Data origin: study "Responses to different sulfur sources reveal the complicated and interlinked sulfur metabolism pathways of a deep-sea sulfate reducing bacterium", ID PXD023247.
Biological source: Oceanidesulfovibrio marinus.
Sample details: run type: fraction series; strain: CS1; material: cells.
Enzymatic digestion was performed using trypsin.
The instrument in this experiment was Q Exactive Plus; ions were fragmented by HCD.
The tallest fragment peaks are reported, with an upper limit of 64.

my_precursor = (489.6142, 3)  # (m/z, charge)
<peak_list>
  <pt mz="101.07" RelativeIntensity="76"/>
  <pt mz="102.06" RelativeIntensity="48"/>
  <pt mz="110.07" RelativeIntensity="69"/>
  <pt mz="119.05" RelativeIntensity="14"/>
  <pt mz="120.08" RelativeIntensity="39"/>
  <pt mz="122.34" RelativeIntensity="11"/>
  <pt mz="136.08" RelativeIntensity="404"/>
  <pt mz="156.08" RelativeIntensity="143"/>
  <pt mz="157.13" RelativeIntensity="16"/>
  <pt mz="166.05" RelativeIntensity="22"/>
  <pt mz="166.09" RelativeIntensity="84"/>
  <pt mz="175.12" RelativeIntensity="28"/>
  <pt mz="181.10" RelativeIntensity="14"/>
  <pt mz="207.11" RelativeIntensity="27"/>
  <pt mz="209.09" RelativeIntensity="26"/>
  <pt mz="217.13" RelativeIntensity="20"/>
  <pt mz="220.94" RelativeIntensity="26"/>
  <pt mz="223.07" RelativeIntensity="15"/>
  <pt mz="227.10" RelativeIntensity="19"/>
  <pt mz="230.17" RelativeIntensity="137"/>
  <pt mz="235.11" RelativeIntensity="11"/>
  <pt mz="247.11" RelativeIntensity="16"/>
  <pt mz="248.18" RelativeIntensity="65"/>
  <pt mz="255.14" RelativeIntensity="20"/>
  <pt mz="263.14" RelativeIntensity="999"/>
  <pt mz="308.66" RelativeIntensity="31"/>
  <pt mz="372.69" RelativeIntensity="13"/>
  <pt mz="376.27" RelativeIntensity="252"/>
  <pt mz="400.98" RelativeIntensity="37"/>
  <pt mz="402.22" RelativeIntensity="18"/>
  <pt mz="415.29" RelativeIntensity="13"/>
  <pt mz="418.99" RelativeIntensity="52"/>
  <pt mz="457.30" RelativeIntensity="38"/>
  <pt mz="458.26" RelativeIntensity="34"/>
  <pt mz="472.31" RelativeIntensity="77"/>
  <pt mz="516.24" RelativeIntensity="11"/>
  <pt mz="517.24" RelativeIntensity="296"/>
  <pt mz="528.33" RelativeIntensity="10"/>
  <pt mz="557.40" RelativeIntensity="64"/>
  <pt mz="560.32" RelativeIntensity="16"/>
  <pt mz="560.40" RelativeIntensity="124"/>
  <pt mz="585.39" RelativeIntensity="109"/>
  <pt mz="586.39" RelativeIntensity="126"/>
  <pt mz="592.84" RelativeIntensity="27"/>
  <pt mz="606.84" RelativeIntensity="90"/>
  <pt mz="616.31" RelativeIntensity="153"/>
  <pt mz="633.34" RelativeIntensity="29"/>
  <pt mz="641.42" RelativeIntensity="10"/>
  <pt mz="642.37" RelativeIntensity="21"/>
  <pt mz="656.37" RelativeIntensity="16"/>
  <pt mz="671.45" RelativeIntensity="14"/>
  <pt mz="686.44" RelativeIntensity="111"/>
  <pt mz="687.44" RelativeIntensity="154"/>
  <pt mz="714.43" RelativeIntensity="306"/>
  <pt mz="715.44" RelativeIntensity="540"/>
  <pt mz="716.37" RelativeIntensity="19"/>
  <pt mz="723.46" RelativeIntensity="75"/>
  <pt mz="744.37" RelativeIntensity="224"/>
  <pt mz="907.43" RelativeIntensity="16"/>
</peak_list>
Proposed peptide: [TMT6plex]-GDDVQYALK[TMT6plex], probability 0.99
Monoisotopic mass: 1465.8182 Da
Mass error: +1.7 ppm
Intensity explained: 33%
Protein match: FprA family A-type flavoprotein (DQK91_13865, A0A6P1ZEH7)
Location: 234-242
Species: Oceanidesulfovibrio marinus
Neutral mass: 1465.821 Da
Peak labels: 376.27 y1 +K[TMT6plex], 560.40 y3 +AL, 723.46 y4 +Y, 402.22 b2 +[TMT6plex]-GD, 517.24 b3 +D, 616.31 b4 +V, 744.37 b5 +Q, 907.43 b6 +Y, 716.37 a5, 101.07 imm. Q, 136.08 imm. Y, 230.17 whole tag